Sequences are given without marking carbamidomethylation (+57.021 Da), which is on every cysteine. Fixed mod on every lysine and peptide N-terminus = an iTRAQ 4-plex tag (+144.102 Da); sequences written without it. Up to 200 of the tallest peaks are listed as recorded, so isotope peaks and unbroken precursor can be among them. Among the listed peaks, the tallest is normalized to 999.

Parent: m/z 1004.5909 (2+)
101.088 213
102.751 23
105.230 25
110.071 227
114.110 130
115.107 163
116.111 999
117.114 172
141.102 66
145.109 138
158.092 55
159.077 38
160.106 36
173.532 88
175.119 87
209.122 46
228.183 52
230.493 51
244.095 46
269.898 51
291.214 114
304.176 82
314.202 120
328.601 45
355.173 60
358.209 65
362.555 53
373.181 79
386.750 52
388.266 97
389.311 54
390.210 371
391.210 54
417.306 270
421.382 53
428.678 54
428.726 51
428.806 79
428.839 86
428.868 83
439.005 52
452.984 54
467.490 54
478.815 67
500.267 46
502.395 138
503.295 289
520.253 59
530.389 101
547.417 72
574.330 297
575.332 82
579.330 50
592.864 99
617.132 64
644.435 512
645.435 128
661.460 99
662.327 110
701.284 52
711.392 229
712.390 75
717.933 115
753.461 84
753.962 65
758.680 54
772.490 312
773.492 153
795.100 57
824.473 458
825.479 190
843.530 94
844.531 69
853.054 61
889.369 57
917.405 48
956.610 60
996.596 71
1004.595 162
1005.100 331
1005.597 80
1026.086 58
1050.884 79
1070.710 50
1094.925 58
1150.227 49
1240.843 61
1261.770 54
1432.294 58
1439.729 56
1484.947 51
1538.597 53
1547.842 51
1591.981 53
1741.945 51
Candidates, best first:
#1 KLNQALLDLHALGSAR: very strong, 99%
PTMs: only the fixed ones; Monoisotopic mass: 2007.1833 Da; Precursor mass error: -8.0 ppm; Bond coverage: 12 of 15; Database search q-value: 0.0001; Protein: Ferritin light chain (FTL, P02792); Residues: 106-121; Observed mass: 2007.167 Da
Peak identities: {"110.07": "imm H", "114.11": "reporter", "115.11": "reporter", "116.11": "reporter", "117.11": "reporter", "145.11": "tag ion", "158.09": "y1-17", "159.08": "internal SA", "175.12": "y1", "373.18": "y4-17", "389.31": "a1", "390.21": "y4", "391.21": "y4 isotope", "417.31": "b1", "502.40": "a2", "503.30": "y5", "530.39": "b2", "574.33": "y6", "575.33": "y6 isotope", "592.86": "b8^2+", "644.44": "b3", "645.44": "b3 isotope", "711.39": "y7", "712.39": "y7 isotope", "717.93": "b10^2+", "753.46": "b11^2+", "753.96": "b11^2+ isotope", "772.49": "b4", "773.49": "b4 isotope", "824.47": "y8", "825.48": "y8 isotope", "843.53": "b5", "844.53": "b5 isotope", "956.61": "b6", "1004.60": "parent^2+", "1005.10": "parent^2+ isotope", "1005.60": "parent^2+ 2nd isotope"}

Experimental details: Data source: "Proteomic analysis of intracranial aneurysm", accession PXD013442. The sample was taken from Homo sapiens. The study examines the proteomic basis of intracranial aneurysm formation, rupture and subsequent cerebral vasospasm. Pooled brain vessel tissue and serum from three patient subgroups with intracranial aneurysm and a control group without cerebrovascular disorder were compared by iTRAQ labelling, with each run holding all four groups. The sample: material: brain vessel tissue; groups in itraq mix: control and three intracranial aneurysm subgroups (pooled). Peptides were generated by digestion with trypsin. Instrument: LTQ Orbitrap (fragmentation by HCD).